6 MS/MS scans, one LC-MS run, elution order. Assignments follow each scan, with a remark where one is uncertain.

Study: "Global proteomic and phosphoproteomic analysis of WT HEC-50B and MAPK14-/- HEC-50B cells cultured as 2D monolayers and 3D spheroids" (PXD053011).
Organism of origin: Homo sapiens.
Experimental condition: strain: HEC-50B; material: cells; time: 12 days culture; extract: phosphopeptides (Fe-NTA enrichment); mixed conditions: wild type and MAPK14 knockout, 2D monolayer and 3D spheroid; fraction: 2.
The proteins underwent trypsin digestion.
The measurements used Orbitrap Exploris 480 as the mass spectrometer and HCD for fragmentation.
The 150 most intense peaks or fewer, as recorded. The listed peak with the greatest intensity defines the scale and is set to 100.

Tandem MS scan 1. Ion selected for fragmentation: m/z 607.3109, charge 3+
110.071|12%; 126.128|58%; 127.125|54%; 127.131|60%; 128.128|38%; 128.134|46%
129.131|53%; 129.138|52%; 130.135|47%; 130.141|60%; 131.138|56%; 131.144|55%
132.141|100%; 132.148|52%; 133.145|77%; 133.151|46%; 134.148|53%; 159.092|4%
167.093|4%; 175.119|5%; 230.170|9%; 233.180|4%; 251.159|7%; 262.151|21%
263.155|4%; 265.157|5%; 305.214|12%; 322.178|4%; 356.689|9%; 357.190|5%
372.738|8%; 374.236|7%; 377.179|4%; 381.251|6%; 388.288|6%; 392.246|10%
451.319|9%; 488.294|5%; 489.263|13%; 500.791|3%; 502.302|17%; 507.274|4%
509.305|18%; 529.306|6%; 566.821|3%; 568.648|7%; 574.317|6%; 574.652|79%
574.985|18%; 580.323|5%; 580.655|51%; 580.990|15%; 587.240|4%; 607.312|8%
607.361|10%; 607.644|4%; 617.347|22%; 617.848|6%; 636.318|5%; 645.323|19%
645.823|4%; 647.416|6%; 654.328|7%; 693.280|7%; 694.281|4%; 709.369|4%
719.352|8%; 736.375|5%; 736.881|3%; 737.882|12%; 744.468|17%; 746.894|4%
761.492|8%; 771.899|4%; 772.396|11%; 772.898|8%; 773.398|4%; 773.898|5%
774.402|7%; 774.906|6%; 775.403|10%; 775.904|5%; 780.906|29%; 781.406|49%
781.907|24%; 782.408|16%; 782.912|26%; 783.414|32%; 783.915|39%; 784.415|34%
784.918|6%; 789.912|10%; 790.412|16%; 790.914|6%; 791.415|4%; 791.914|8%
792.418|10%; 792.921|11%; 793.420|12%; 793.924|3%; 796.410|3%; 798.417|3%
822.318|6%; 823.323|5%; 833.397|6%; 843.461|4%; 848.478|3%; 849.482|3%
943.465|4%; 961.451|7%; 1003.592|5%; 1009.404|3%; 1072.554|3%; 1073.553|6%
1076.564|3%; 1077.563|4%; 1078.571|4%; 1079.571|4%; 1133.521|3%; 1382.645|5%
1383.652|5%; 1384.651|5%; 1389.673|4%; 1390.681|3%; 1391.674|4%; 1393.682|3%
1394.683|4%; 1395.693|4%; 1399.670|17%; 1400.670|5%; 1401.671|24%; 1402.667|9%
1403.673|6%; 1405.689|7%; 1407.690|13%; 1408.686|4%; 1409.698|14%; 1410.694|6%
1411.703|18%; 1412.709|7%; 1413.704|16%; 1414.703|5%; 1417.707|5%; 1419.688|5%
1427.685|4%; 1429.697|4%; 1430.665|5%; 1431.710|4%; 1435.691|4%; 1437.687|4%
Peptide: [TMTpro]-S[Phospho]DTEGGQPGRK[TMTpro]
Reliability: 50%
Next best: [TMTpro]-SDT[Phospho]EGGQPGRK[TMTpro] (confidence 50%)
Fragment ions, assuming the first: reporter ion (126.128) | reporter ion (127.125) | reporter ion (127.131) | reporter ion (128.128) | reporter ion (128.134) | reporter ion (129.131) | reporter ion (129.138) | reporter ion (130.135) | reporter ion (130.141) | reporter ion (131.138) | reporter ion (131.144) | reporter ion (132.141) | reporter ion (132.148) | reporter ion (133.145) | reporter ion (133.151) | reporter ion (134.148) | whole tag (305.214) | y4-17^2 (372.738) | y4^2 (381.251) | y1 (451.319) | b2-98 (489.263) | y7^2 (502.302) | y8^2 (566.821) | parent-98^3 (574.652) | parent-98^3+i (574.985) | b2 (587.240) | parent^3 (607.312) | parent^3+i (607.644) | y9^2 (617.347) | y9^2+i (617.848) | b10-98^2 (636.318) | y3-17 (647.416) | b4-98 (719.352) | y4-17 (744.468) | y4 (761.492) | b6-98 (833.397) | b7-98 (961.451) | y7 (1003.592)

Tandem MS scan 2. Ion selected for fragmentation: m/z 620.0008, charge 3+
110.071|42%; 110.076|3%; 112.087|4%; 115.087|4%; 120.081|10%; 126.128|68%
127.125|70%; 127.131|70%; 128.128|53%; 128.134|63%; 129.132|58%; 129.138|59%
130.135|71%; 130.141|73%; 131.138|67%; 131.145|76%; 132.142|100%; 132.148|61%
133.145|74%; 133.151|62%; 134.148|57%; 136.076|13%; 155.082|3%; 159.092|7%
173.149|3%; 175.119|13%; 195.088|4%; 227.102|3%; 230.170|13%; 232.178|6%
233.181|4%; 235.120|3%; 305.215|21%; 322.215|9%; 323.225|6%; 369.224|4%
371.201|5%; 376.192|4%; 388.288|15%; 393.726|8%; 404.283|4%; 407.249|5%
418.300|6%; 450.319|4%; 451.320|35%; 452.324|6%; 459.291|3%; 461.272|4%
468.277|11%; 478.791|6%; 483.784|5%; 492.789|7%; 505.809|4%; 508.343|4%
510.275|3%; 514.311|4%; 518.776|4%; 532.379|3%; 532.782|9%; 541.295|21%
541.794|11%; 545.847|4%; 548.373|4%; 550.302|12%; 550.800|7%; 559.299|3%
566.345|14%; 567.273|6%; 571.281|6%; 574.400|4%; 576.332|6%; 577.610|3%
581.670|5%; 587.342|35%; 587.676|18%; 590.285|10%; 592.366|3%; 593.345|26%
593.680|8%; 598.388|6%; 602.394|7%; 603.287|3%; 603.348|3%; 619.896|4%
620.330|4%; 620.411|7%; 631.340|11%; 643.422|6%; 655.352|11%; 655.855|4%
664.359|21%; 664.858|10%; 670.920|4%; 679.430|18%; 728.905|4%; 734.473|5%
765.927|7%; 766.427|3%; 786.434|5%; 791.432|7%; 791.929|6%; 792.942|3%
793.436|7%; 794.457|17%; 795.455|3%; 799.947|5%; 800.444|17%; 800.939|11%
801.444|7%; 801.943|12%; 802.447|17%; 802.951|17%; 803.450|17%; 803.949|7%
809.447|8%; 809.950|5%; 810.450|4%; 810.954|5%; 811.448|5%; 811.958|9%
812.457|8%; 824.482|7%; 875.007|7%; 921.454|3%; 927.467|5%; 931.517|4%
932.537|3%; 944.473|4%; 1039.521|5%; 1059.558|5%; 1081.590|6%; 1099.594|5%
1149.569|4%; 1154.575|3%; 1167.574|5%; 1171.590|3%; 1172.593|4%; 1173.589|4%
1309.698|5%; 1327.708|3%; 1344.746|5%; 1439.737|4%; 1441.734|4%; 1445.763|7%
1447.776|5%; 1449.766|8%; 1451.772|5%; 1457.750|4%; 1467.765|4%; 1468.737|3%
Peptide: [TMTpro]-IRS[Phospho]WHDIDK[TMTpro]
Reliability: 99%
Precursor error: +0.6 ppm; Order taken from the database: none
Fragment ions: H immonium (110.071) | R-17 immonium (112.087) | reporter ion (126.128) | reporter ion (127.125) | reporter ion (127.131) | reporter ion (128.128) | reporter ion (128.134) | reporter ion (129.132) | reporter ion (129.138) | reporter ion (130.135) | reporter ion (130.141) | reporter ion (131.138) | reporter ion (131.145) | reporter ion (132.142) | reporter ion (132.148) | reporter ion (133.145) | reporter ion (133.151) | reporter ion (134.148) | W immonium (159.092) | whole tag (305.215) | b3-98^2 (322.215) | b3^2 (371.201) | b1 (418.300) | y1 (451.320) | y1+i (452.324) | b5-98^2 (483.784) | b6-98^2 (541.295) | b6-98^2+i (541.794) | y6-18^2 (550.302) | y6-18^2+i (550.800) | y6^2 (559.299) | y2 (566.345) | b2 (574.400) | parent-98^3 (587.342) | parent-98^3+i (587.676) | b6^2 (590.285) | b3-98 (643.422) | b8-98^2 (655.352) | b8-98^2+i (655.855) | y3 (679.430) | y4 (794.457) | y4+i (795.455) | y5 (931.517) | b6-98 (1081.590) | y6-18 (1099.594) | b8-98 (1309.698)

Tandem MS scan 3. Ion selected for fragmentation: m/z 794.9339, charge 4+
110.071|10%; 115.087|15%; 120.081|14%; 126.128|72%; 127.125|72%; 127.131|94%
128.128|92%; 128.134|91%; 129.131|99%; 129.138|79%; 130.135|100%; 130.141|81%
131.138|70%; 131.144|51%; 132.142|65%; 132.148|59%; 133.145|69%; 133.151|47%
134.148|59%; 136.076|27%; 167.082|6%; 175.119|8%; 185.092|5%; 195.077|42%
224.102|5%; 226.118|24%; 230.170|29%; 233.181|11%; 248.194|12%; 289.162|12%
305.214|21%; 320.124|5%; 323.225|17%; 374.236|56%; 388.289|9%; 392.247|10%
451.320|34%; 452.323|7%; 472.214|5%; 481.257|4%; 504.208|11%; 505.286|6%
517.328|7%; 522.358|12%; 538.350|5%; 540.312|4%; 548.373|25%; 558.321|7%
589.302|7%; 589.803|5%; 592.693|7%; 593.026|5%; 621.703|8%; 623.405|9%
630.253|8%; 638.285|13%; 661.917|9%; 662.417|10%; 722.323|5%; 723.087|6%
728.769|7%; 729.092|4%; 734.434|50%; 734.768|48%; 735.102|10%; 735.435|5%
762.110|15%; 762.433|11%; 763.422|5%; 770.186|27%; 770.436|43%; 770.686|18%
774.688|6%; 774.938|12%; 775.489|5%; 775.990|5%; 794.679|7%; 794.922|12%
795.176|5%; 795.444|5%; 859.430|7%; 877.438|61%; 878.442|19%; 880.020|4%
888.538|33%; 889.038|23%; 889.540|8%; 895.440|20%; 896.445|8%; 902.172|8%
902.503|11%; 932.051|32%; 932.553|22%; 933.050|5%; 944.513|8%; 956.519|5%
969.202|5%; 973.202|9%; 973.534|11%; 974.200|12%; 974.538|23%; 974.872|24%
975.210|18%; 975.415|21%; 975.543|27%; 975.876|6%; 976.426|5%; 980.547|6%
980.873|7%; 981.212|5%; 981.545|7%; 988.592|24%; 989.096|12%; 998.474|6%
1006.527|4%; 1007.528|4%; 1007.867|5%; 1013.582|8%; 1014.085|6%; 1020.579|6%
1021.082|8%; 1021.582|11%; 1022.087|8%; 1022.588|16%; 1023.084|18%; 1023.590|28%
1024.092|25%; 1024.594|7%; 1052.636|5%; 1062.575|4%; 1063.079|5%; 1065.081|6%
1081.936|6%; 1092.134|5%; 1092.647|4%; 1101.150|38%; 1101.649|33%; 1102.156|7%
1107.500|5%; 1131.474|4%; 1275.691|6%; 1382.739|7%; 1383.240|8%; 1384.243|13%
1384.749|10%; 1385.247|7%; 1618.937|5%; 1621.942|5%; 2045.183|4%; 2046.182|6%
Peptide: [TMTpro]-S[Phospho]PSFGDPQLSPEARPSTGK[TMTpro]PK[TMTpro] isolated at M+1
Reliability: 95%
Order taken from the database: P2-D6, P7-Q8, P11-E12, A13-R14, P15-K19
Fragment ions: F immonium (120.081) | reporter ion (126.128) | reporter ion (127.125) | reporter ion (127.131) | reporter ion (128.128) | reporter ion (128.134) | reporter ion (129.131) | reporter ion (129.138) | reporter ion (130.135) | reporter ion (130.141) | reporter ion (131.138) | reporter ion (131.144) | reporter ion (132.142) | reporter ion (132.148) | reporter ion (133.145) | reporter ion (133.151) | reporter ion (134.148) | whole tag (305.214) | int FGD (320.124) | y1 (451.320) | y1+i (452.323) | b1 (472.214) | int PSFGD (504.208) | y9^3 (517.328) | y2 (548.373) | b3-98 (558.321) | y11^3 (592.693) | y11^3+i (593.026) | y12^3 (621.703) | b3-18 (638.285) | y7^2 (661.917) | y7^2+i (662.417) | y15^3 (734.434) | y15^3+i (734.768) | y15^3+2i (735.102) | y15^3+3i (735.435) | parent-98^4 (770.186) | parent-98^4+i (770.436) | parent-98^4+2i (770.686) | y9^2 (775.489) | y9^2+i (775.990) | parent^4 (794.679) | b6-98 (877.438) | b6-98+i (878.442) | y11-17^2 (880.020) | y11^2 (888.538) | y11^2+i (889.038) | y11^2+2i (889.540) | y20^3 (902.172) | y20^3+i (902.503) | y12^2 (932.051) | y12^2+i (932.553) | y12^2+2i (933.050) | b6 (975.415) | b6+i (976.426) | y13^2 (988.592) | y13^2+i (989.096) | y15^2 (1101.150) | y15^2+i (1101.649) | y15^2+2i (1102.156)

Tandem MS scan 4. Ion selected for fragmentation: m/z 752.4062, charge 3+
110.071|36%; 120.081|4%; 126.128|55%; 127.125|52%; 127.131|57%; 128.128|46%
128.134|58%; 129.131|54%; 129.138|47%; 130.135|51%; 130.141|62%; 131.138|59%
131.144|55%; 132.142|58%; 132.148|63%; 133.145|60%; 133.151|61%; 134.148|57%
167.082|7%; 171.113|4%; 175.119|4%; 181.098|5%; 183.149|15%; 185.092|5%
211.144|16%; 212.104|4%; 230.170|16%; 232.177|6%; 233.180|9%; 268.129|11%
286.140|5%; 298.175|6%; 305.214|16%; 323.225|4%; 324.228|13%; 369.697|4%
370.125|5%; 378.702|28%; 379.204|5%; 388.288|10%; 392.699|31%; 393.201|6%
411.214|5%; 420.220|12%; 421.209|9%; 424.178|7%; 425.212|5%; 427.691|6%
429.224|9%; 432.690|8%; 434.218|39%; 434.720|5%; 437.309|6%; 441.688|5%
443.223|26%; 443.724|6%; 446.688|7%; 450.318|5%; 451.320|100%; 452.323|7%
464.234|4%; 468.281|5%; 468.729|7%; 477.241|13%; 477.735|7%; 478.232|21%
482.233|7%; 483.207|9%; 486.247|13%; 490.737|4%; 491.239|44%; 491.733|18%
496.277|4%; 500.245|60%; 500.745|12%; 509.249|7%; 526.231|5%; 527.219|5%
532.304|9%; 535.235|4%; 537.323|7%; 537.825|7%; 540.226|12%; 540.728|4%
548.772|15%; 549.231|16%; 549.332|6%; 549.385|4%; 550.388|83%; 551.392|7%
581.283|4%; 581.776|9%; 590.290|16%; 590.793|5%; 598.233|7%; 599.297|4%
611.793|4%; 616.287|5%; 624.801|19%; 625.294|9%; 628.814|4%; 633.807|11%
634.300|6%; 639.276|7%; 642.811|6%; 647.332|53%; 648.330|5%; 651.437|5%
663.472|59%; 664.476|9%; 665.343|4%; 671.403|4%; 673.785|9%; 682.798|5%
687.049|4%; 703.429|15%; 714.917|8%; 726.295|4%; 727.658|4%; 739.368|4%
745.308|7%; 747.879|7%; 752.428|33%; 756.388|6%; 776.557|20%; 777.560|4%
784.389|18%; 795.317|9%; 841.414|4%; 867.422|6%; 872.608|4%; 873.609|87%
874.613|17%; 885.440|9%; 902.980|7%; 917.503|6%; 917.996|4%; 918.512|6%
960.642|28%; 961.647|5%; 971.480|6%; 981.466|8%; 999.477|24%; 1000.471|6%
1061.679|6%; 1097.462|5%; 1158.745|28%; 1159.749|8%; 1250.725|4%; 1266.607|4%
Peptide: [TMTpro]-TGS[Phospho]DHTNPTSPLLVK[TMTpro]
Reliability: 50%
Next best: [TMTpro]-T[Phospho]GSDHTNPTSPLLVK[TMTpro] (confidence 45%)
Fragment ions, assuming the first: H immonium (110.071) | reporter ion (126.128) | reporter ion (127.125) | reporter ion (127.131) | reporter ion (128.128) | reporter ion (128.134) | reporter ion (129.131) | reporter ion (129.138) | reporter ion (130.135) | reporter ion (130.141) | reporter ion (131.138) | reporter ion (131.144) | reporter ion (132.142) | reporter ion (132.148) | reporter ion (133.145) | reporter ion (133.151) | reporter ion (134.148) | int SP-18 (167.082) | int PL-28 (183.149) | int SP (185.092) | int PL (211.144) | int NP (212.104) | int PTS-18 (268.129) | int PTS (286.140) | int SPL (298.175) | whole tag (305.214) | int PLL (324.228) | b5-98^2 (392.699) | b5-98^2+i (393.201) | y5^2 (437.309) | b5^2 (441.688) | b6-98^2 (443.223) | b6-98^2+i (443.724) | y1 (451.320) | y1+i (452.323) | b6-18^2 (483.207) | int PTSPL (496.277) | b7-98^2 (500.245) | b7-98^2+i (500.745) | b3-98 (532.304) | b7-18^2 (540.226) | b7-18^2+i (540.728) | b8-98^2 (548.772) | b7^2 (549.231) | y2 (550.388) | y2+i (551.392) | b9-98^2 (599.297) | b9-18^2 (639.276) | b10-98^2 (642.811) | b4-98 (647.332) | b4-98+i (648.330) | y3 (663.472) | y3+i (664.476) | b10-18^2 (682.798) | b4 (745.308) | b12-98^2 (747.879) | y4 (776.557) | y4+i (777.560) | b5-98 (784.389) | y5 (873.609) | y5+i (874.613) | b6-98 (885.440) | y6 (960.642) | y6+i (961.647) | b7-98 (999.477) | y7 (1061.679) | b7 (1097.462) | y8 (1158.745) | y8+i (1159.749)

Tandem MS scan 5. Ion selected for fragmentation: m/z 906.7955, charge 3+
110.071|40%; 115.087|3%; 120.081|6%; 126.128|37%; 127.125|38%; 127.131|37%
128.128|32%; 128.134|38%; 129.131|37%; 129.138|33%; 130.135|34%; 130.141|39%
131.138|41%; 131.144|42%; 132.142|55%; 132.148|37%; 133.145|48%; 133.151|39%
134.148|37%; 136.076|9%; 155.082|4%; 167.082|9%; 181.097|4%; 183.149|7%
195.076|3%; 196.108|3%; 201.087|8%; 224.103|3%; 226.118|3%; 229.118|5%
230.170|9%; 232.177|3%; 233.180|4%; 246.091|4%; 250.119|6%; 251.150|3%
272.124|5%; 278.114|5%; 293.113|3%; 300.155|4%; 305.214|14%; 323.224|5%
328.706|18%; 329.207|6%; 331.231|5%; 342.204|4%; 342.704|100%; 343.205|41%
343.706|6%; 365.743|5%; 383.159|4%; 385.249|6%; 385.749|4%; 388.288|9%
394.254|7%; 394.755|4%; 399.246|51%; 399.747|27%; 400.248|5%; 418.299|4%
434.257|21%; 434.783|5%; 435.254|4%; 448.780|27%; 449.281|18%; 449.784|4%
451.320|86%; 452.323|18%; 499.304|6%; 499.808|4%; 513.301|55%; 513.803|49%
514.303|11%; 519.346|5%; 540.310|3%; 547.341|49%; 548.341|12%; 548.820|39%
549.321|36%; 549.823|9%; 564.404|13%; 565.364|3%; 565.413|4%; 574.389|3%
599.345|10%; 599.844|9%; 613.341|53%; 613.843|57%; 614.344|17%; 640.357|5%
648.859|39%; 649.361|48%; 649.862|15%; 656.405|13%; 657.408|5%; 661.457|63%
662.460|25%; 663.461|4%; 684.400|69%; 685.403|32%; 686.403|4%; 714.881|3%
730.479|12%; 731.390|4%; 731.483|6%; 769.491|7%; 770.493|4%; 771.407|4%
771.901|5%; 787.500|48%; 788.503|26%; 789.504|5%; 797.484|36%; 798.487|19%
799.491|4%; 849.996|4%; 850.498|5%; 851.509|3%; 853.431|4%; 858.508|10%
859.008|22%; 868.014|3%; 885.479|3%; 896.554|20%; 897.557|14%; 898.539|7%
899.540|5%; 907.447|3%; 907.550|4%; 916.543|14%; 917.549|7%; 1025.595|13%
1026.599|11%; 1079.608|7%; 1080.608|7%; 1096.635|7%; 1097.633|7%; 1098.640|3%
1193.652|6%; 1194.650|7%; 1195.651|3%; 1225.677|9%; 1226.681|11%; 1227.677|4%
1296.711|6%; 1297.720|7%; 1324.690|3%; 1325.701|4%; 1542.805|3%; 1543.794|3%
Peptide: [TMTpro]-ELHIVEAEAMNYEGS[Phospho]PIK[TMTpro]
Reliability: 99%
Precursor error: +0.5 ppm; Order taken from the database: M10-N11, Y12-E13, G14-S15
Fragment ions: H immonium (110.071) | reporter ion (126.128) | reporter ion (127.125) | reporter ion (127.131) | reporter ion (128.128) | reporter ion (128.134) | reporter ion (129.131) | reporter ion (129.138) | reporter ion (130.135) | reporter ion (130.141) | reporter ion (131.138) | reporter ion (131.144) | reporter ion (132.142) | reporter ion (132.148) | reporter ion (133.145) | reporter ion (133.151) | reporter ion (134.148) | Y immonium (136.076) | int EA (201.087) | int VE (229.118) | int MN (246.091) | int NY-28 (250.119) | int LH (251.150) | int AEA (272.124) | int NY (278.114) | int YE (293.113) | int VEA (300.155) | whole tag (305.214) | y3^2 (331.231) | int IVE (342.204) | b3^2 (342.704) | b3^2+i (343.205) | b3^2+2i (343.706) | y4-98^2 (365.743) | y5-98^2 (394.254) | y5-98^2+i (394.755) | b4^2 (399.246) | b4^2+i (399.747) | b4^2+2i (400.248) | b1 (434.257) | b5^2 (448.780) | b5^2+i (449.281) | b5^2+2i (449.784) | y1 (451.320) | y1+i (452.323) | b6^2 (513.301) | b6^2+i (513.803) | b6^2+2i (514.303) | a2 (519.346) | y7-98^2 (540.310) | b2 (547.341) | b2+i (548.341) | b7^2 (548.820) | b7^2+i (549.321) | b7^2+2i (549.823) | y2 (564.404) | b8^2 (613.341) | b8^2+i (613.843) | b8^2+2i (614.344) | b9^2 (648.859) | b9^2+i (649.361) | b9^2+2i (649.862) | a3 (656.405) | a3+i (657.408) | y3 (661.457) | y3+i (662.460) | y3+2i (663.461) | b3 (684.400) | b3+i (685.403) | b3+2i (686.403) | y4-98 (730.479) | y4-98+i (731.483) | a4 (769.491) | a4+i (770.493) | b11^2 (771.407) | b11^2+i (771.901) | y5-98 (787.500) | y5-98+i (788.503) | y5-98+2i (789.504) | b4 (797.484) | b4+i (798.487) | b4+2i (799.491) | y5 (885.479) | b5 (896.554) | b5+i (897.557) | y6-98 (916.543) | y6-98+i (917.549) | b6 (1025.595) | b6+i (1026.599) | y7-98 (1079.608) | y7-98+i (1080.608) | b7 (1096.635) | b7+i (1097.633) | b7+2i (1098.640) | y8-98 (1193.652) | y8-98+i (1194.650) | y8-98+2i (1195.651) | b8 (1225.677) | b8+i (1226.681) | b8+2i (1227.677) | b9 (1296.711) | b9+i (1297.720) | y9-98 (1324.690) | y9-98+i (1325.701)

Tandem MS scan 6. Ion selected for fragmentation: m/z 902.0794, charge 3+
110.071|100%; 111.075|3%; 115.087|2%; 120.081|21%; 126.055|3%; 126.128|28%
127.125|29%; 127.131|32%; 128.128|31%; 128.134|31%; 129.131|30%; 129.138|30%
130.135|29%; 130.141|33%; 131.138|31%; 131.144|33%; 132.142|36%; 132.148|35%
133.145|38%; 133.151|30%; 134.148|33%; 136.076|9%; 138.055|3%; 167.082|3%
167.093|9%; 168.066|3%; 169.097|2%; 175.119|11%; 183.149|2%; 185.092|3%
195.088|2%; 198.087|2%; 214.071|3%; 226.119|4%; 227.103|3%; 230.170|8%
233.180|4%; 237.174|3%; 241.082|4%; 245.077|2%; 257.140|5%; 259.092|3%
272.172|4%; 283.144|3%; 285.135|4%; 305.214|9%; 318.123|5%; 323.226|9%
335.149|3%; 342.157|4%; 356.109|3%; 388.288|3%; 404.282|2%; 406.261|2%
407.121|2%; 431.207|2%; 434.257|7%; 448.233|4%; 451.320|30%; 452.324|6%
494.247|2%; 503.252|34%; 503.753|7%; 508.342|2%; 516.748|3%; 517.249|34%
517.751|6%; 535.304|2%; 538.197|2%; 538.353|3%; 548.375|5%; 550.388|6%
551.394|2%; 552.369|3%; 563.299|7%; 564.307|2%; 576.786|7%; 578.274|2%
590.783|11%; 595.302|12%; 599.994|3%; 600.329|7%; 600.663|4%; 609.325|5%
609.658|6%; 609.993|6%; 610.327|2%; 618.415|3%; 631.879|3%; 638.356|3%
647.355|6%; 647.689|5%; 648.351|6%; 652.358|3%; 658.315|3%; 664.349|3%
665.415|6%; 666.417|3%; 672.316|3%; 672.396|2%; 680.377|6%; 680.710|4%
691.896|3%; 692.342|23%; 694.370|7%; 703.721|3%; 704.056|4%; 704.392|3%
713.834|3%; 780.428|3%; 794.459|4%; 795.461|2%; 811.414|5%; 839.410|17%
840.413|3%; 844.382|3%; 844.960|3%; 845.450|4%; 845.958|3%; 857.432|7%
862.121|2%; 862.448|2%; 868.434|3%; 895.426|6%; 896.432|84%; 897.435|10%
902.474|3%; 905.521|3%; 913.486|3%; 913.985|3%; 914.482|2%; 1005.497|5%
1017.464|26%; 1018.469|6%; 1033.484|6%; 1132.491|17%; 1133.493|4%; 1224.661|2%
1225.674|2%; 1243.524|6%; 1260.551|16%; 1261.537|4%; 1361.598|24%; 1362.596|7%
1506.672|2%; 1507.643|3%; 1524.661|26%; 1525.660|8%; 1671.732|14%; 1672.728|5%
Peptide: [TMTpro]-EEEFGHFYTQDC[Carbamidomethyl]YVFLC[Carbamidomethyl]R
Reliability: 99%
Precursor error: +3.9 ppm; Order taken from the database: none
Fragment ions: H immonium (110.071) | H immonium+i (111.075) | F immonium (120.081) | reporter ion (126.128) | reporter ion (127.125) | reporter ion (127.131) | reporter ion (128.128) | reporter ion (128.134) | reporter ion (129.131) | reporter ion (129.138) | reporter ion (130.135) | reporter ion (130.141) | reporter ion (131.138) | reporter ion (131.144) | reporter ion (132.142) | reporter ion (132.148) | reporter ion (133.145) | reporter ion (133.151) | reporter ion (134.148) | Y immonium (136.076) | int GH-28 (167.093) | y1 (175.119) | int GH (195.088) | int EE-18 (241.082) | int HF-28 (257.140) | int EE (259.092) | int HF (285.135) | whole tag (305.214) | y2-17 (318.123) | y2 (335.149) | int FGH (342.157) | a1 (406.261) | y3-17 (431.207) | b1 (434.257) | y3 (448.233) | b6^2 (517.249) | b6^2+i (517.751) | a2 (535.304) | int DC[Carbamidomethyl]YV (538.197) | b2 (563.299) | b2+i (564.307) | y4-17 (578.274) | b7^2 (590.783) | y4 (595.302) | a3 (664.349) | b8^2 (672.316) | b3 (692.342) | y5 (694.370) | b9-18^2 (713.834) | a4 (811.414) | b4 (839.410) | b4+i (840.413) | b11^2 (844.382) | y6 (857.432) | a5 (868.434) | b5 (896.432) | b5+i (897.435) | a6 (1005.497) | y7 (1017.464) | y7+i (1018.469) | b6 (1033.484) | y8 (1132.491) | y8+i (1133.493) | y9-17 (1243.524) | y9 (1260.551) | y10 (1361.598) | y10+i (1362.596) | y11-17 (1507.643) | y11 (1524.661) | y11+i (1525.660) | y12 (1671.732) | y12+i (1672.728)